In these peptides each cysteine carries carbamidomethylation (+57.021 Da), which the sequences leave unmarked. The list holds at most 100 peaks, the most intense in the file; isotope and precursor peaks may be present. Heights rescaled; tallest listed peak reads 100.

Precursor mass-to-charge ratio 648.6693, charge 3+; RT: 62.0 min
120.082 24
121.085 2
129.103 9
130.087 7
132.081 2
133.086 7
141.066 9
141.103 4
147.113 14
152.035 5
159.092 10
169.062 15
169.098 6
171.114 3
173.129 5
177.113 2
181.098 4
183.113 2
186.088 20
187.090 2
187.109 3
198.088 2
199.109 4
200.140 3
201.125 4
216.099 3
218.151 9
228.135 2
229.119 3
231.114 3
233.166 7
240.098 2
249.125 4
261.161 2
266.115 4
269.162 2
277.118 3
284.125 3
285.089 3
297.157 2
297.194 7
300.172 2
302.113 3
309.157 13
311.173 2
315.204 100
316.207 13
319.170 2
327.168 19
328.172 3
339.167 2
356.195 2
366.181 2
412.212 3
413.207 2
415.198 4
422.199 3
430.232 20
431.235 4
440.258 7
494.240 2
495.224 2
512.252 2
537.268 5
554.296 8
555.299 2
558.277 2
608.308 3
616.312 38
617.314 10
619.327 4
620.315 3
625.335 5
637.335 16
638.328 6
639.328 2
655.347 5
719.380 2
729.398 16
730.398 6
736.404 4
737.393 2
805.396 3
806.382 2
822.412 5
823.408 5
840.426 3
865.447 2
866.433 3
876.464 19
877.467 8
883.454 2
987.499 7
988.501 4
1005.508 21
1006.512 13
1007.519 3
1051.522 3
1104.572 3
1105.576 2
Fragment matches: y1 +K (147.113), y2 +A (218.151), y3 +P (315.204), y4 +D (430.232), y5 +W (616.312), y6 +L (729.398), y7 +F (876.464), y8 +E (1005.508), y9 +V (1104.572), b2 +AN (186.088), b5 +PTQ (512.252), b6 +L (625.335), b8 +NT (840.426), y1-H2O (129.103), y1-NH3 (130.087), y2-H2O (200.140), y2-NH3 (201.125), y3-H2O (297.194), y4-NH3 (413.207), y6-H2O^2 (356.195), y8-H2O (987.499), b2-NH3 (169.062), b3-NH3 (266.115), b4-H2O (366.181), b5-H2O (494.240), b5-NH3 (495.224), b6-NH3 (608.308), b8-H2O (822.412), int(PA-CO) (141.103), int(PA) (169.098), int(PT-CO) (171.114), int(PT-H2O) (181.098), int(NT-H2O) (198.088), int(PT) (199.109), int(NT) (216.099), int(LN) (228.135), int(VE) (229.119), int(FL-CO) (233.166), int(EF-CO) (249.125), int(FL) (261.161), int(EF) (277.118), int(DPA) (284.125), int(LW) (300.172), int(WD) (302.113), int(PTQ-H2O) (309.157), int(PTQ) (327.168), int(LWD) (415.198), int(PTQLN) (554.296), int(PTQLNT) (655.347), Imm-F (120.082), Imm-W (159.092), Imm-F M+1 (121.085), b2 M+1 (187.090), y3 M+1 (316.207), int(PTQ) M+1 (328.172), y4 M+1 (431.235), int(PTQLN) M+1 (555.299), y5 M+1 (617.314), y6 M+1 (730.398), y7 M+1 (877.467), y8-H2O M+1 (988.501), y8 M+1 (1006.512), y8 M+2 (1007.519), y9 M+1 (1105.576)
Peptide: ANPTQLNTVEFLWDPAK [99%]
Mods: none
Elemental formula: C89H134N22O27
Calculated mass: 1942.9789 Da
Error: +3.7 ppm
Intensity explained: 81%
Bond coverage: 12 of 16
From protein: Alpha-globin transcription factor CP2 (TFCP2, Q12800)
Organism: Homo sapiens
Measured neutral mass: 1942.986 Da
Order taken from the database: A1-N2, P3-Q5, N7-T8

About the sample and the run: Taxon: Homo sapiens. Enzyme used for proteolysis: trypsin. Which fragmentation method? HCD.